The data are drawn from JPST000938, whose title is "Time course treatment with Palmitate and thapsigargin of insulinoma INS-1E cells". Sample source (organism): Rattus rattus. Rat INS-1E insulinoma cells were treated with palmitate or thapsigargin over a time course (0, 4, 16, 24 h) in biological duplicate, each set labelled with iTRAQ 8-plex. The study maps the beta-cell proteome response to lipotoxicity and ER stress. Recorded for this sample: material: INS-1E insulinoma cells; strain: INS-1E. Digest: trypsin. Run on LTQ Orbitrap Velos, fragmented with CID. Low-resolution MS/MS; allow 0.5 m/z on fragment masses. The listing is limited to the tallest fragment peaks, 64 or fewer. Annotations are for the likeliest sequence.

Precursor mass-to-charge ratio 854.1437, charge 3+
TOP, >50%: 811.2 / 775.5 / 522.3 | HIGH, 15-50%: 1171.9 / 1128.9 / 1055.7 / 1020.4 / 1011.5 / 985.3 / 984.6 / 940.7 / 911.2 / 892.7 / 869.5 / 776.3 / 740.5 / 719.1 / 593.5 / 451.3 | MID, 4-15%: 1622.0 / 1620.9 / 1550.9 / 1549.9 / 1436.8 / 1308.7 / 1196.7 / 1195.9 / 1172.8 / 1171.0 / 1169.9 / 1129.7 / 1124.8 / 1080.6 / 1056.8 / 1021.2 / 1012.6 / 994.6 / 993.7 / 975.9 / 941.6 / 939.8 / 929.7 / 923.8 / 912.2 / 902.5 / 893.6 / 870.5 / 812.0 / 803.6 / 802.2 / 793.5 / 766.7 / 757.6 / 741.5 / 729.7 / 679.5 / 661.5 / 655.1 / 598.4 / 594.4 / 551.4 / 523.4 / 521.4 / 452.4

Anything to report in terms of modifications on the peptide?
Yes. The peptide carries the following: an iTRAQ 8-plex tag on the N-terminus and an iTRAQ 8-plex tag on K18.

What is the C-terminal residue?
Lysine, K.

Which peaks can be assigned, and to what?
{"y1": 451.3, "y2": 522.3, "y3": 593.5, "y4": 740.5, "y5": 869.5, "y6": 940.7, "y8": 1124.8, "b2": 551.4, "b3": 679.5, "b4": 793.5, "b5": 892.7, "b7": 1080.6, "b8++": 598.4, "b9": 1308.7, "b9++": 655.1, "b10": 1436.8, "b10++": 719.1, "b11": 1549.9, "b12": 1620.9, "b12++": 811.2, "b14++": 911.2, "b15++": 984.6, "b16++": 1020.4, "b3-H2O": 661.5, "b11-H2O++": 766.7, "b12-H2O++": 802.2, "b11++ or b4-H2O": 775.5, "b6 or y7-H2O": 993.7, "y3 isotope": 594.4, "y4 isotope": 741.5, "y5 isotope": 870.5, "b5 isotope": 893.6, "b12 isotope": 1622.0}

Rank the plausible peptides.
(+304.21)-FVQNVTSDLQLAAEFAAK(+304.21)
Reliability: 99%

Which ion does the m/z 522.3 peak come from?
The ion y2 gives the peak at m/z 522.3; it corresponds to the last 2 residues (AK), charge 1+.

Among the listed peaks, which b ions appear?
b2, b3, b4, b5, b7, b8, b9, b10, b11, b12, b14, b15 and b16.

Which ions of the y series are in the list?
y1, y2, y3, y4, y5, y6 and y8.